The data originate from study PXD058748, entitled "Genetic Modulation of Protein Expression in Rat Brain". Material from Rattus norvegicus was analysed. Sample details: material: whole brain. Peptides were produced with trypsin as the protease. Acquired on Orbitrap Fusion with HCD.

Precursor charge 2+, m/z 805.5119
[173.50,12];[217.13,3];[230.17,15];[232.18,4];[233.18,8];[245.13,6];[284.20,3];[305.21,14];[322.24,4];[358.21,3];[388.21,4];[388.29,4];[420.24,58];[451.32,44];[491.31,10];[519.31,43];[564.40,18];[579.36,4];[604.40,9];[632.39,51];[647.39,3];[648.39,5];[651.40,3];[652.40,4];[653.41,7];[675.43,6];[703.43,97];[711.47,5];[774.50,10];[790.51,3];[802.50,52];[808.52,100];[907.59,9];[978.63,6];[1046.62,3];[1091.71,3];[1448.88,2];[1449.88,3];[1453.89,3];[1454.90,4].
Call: [+304.2071]-DVIAVPFLK[+304.2071]
Confidence: almost certain, 99%
Molecular formula: C65[13C]14H130N12[15N]4O18
Precursor mass error: -0.5 ppm
Bond coverage: 8 of 8
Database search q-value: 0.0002
Species: Rattus norvegicus
Residues the ladder does not order: none
What each peak is: 808.52 is y4 | 703.43 is b4 | 420.24 is b1 | 802.50 is b5 | 632.39 is b3 | 451.32 is y1 | 519.31 is b2 | 564.40 is y2 | 305.21 is tag ion | 774.50 is a5 | 491.31 is a2 | 604.40 is a3 | 907.59 is y5 | 675.43 is a4 | 978.63 is y6 | 245.13 is internal PF | 711.47 is y3 | 217.13 is internal PF-28 | 1046.62 is b7 | 790.51 is y4-18 | 284.20 is internal VIA | 358.21 is internal PFL | 1091.71 is y7